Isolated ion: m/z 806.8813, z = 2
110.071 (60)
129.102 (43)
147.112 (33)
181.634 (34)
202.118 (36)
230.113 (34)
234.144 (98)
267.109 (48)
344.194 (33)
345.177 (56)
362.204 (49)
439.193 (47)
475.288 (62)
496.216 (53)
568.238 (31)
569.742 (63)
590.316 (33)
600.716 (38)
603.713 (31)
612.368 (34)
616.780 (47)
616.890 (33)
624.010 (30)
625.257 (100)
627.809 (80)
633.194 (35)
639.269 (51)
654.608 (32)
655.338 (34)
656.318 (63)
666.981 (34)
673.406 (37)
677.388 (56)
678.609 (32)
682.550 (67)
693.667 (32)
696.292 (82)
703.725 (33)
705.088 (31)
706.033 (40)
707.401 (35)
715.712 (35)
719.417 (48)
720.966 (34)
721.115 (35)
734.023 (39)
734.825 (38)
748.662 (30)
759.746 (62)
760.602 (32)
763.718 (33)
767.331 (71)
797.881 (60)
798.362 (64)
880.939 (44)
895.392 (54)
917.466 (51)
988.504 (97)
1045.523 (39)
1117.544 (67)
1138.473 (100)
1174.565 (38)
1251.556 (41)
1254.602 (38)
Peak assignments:
imm(H): 110.071
y1-H2O: 129.102
y1: 147.112
a2: 202.118
b2: 230.113
y2: 234.144
internal-EH: 267.109
y3-H2O: 344.194
y3-NH3: 345.177
y3: 362.204
b8-H2O²⁺: 439.193
y4: 475.288
b4: 496.216
b10²⁺: 569.742
y5: 590.316
b5: 625.257
y11²⁺: 627.809
b6: 696.292
b7: 767.331
precursor-H2O²⁺: 797.881
precursor-NH3²⁺: 798.362
b8: 895.392
y8: 917.466
y9: 988.504
y10: 1117.544
b10: 1138.473
b11: 1251.556
y11: 1254.602
Top candidate: (+57.02)-TAEHEAAQQDLQSK - weak; TAE(+57.02)HEAAQQDLQSK - very weak
Positional isomers that this scan does not fully resolve.
Precursor neutral mass: 1611.748 Da

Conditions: Organism of origin: Mus musculus. The sample: material: keratinocytes; genotype: Cre-inducible TurboID-MAP3K1 transgenic. The proteins underwent trypsin digestion. Mass spectrometer: Orbitrap Eclipse. Fragmentation method: HCD.